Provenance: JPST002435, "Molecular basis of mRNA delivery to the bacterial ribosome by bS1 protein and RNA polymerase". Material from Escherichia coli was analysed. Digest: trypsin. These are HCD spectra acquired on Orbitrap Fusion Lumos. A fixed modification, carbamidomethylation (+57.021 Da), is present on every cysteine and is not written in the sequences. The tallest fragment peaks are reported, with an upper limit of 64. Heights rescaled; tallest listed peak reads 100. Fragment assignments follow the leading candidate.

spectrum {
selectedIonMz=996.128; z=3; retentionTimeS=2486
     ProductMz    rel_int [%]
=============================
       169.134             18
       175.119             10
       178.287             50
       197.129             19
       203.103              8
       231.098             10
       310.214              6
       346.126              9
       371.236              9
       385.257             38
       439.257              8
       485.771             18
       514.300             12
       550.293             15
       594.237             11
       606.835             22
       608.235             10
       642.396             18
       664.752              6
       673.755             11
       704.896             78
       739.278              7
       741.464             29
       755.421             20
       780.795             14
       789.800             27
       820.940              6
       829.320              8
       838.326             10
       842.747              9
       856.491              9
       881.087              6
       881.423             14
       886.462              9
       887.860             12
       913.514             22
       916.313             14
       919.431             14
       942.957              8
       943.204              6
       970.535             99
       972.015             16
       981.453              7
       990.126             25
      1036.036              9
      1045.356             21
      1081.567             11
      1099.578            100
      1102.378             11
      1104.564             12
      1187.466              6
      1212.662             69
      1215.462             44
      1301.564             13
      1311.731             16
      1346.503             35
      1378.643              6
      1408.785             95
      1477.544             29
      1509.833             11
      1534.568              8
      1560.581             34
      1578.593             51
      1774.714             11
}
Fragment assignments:
y(1) +R: 175.119
y(3) +PL: 385.257
y(4) +E: 514.300
y(5) +K: 642.396
y(6) +V: 741.464
y(6)^2: 371.236
y(7) +D: 856.491
y(8) +G: 913.514
y(9) +G: 970.535
y(9)^2: 485.771
y(10) +E: 1099.578
y(10)^2: 550.293
y(11) +I: 1212.662
y(11)^2: 606.835
y(12) +V: 1311.731
y(13) +P: 1408.785
y(13)^2: 704.896
y(14) +T: 1509.833
y(14)^2: 755.421
y(15)^2 +M: 820.940
y(16)^2 +M: 886.462
y(19)^2 +EGI: 1036.036
y(20)^2 +H: 1104.564
y(24)^3: 881.087
y(25)^2 +D: 1378.643
y(25)^3: 919.431
b(2) +TE: 231.098
b(3) +D: 346.126
b(8): 916.313
b(9) +E: 1045.356
b(10) +G: 1102.378
b(11) +I: 1215.462
b(11)^2: 608.235
b(12) +M: 1346.503
b(12)^2: 673.755
b(13) +M: 1477.544
b(13)^2: 739.278
b(14) +T: 1578.593
b(14)^2: 789.800
b(15)^2 +P: 838.326
b(16) +V: 1774.714
b(16)^2: 887.860
b(24)^2: 1301.564
y(10)-H2O: 1081.567
b(12)-H2O^2: 664.752
b(14)-H2O: 1560.581
b(14)-H2O^2: 780.795
b(15)-H2O^2: 829.320
a(2): 203.103
a(11): 1187.466
precursor-H2O^3: 990.126
internal-PV-CO: 169.134
internal-PV: 197.129
internal-PVI: 310.214
internal-PVIE: 439.257
y(24)^3+i: 881.423
Best candidate: TEDDCGTHEGIMMTPVIEGGDVKEPLR (99%)
PTMs: only the fixed ones
Monoisotopic mass: 2985.3518 Da
Bond coverage: 21 of 26
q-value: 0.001
Taxon: Escherichia coli
Observed mass: 2985.362 Da
Specificity: one end was not made by the enzyme